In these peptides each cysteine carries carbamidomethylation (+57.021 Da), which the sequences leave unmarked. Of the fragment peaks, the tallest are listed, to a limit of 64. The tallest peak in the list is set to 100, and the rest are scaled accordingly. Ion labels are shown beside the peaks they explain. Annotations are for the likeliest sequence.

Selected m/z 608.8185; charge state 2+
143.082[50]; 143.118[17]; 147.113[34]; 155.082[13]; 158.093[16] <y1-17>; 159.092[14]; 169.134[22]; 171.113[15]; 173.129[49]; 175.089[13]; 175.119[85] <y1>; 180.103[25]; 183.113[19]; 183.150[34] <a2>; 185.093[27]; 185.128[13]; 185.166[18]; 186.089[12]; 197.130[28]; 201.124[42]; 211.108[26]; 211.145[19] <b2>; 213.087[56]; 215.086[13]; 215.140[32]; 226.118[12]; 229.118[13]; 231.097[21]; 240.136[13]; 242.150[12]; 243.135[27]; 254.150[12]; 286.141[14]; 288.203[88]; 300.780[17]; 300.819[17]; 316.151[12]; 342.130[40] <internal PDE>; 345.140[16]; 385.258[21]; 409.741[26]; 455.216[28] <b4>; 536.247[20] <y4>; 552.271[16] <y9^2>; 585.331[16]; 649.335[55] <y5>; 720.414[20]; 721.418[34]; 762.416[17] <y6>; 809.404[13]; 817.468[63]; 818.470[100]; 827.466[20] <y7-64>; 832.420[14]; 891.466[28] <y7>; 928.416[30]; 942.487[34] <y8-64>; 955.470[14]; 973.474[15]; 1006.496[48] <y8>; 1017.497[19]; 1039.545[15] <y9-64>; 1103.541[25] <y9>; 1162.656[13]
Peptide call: IPDEIIDM(+15.99)VR 99%
Theoretical neutral mass: 1215.6169 Da | Matched intensity: 29% | From protein: U6 snRNA-associated Sm-like protein LSm4 (Lsm4, A0A8I6APJ0) | Species: Rattus norvegicus | Order not shown by the fragments: D7-V9
Likely co-fragmented peptide: AASDIAMTELPPTHPIR, 3+, precursor 607.32. Ions: b2 143.082, y2 288.203, b4 345.140, y3 385.258, y6 720.414, y7 817.468

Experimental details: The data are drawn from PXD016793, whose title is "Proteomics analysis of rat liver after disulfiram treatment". Origin (species): Rattus norvegicus. Experimental condition: strain: Sprague-Dawley; material: liver; treatment: none (standard diet alone); dose: 0 mg/kg body weight; medium: standard diet; time: 12 weeks. Proteolytic enzyme: trypsin. The spectra come from Q Exactive, and fragmentation was by HCD.